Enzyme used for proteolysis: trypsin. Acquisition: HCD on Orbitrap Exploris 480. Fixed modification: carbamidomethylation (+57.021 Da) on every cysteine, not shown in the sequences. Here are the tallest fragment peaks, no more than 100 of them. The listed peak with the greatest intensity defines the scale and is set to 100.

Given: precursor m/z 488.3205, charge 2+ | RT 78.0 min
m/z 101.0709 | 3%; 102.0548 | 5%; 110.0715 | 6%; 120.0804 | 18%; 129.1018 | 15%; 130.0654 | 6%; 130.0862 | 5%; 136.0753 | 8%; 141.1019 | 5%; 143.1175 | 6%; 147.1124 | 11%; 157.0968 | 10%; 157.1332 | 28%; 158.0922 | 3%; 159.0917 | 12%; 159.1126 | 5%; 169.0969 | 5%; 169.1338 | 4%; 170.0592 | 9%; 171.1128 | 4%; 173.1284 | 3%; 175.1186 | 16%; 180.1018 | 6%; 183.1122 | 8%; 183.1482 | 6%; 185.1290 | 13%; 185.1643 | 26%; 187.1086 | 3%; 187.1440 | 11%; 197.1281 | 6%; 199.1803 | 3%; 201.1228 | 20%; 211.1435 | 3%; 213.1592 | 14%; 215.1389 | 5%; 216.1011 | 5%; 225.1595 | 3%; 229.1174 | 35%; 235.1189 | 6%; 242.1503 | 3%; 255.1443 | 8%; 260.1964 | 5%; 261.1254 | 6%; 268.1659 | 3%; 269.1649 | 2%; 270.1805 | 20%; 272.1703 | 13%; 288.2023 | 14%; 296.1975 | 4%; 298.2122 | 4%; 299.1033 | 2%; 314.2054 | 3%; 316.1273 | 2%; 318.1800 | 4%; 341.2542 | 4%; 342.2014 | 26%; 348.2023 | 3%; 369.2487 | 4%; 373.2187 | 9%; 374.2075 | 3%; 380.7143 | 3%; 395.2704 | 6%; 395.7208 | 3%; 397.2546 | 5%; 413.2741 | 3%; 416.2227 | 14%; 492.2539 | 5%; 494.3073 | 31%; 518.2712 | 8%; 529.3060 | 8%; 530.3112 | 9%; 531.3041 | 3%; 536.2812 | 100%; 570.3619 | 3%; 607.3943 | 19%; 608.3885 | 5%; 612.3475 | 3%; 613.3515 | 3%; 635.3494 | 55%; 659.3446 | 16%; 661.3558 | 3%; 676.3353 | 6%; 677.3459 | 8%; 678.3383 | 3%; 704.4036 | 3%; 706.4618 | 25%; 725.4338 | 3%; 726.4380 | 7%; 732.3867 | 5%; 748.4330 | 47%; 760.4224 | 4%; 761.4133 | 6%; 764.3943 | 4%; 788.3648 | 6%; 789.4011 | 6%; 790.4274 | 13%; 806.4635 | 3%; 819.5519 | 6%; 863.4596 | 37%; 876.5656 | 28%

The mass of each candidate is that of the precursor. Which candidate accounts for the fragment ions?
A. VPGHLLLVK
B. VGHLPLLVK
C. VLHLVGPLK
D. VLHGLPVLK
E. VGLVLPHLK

Answer E: VGLVLPHLK.

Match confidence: 99%
Interpreted peaks: imm H = 110.0715; a2 = 129.1018; y1-NH3 = 130.0862; y1 = 147.1124; b2 = 157.0968; y2 = 260.1964; b3 = 270.1805; a4 = 341.2542; b4 = 369.2487; y3 = 397.2546; y4 = 494.3073; y5 = 607.3943; y6 = 706.4618; y8 = 876.5656